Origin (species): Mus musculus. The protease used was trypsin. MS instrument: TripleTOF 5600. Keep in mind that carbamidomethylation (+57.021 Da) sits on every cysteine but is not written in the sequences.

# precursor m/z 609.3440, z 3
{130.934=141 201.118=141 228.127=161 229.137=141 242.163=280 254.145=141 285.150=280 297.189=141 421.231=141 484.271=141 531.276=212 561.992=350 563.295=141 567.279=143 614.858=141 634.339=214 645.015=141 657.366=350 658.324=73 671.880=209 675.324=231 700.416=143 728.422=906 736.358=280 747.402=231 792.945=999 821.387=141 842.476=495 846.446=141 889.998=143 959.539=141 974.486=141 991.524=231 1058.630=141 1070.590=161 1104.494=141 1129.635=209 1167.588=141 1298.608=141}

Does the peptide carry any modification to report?
No.

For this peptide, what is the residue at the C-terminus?
Lysine, symbol K.

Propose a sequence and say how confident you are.
1. AAVEINVAVLHSYQLAK, probability 99%

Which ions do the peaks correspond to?
y7 (846.446), y8 +L (959.539), y10 +AV (1129.635), y11 2+ +V (614.858), y12 2+ +N (671.880), y13 2+ +I (728.422), y14 2+ +E (792.945), y15 2+ +V (842.476), b5 (484.271)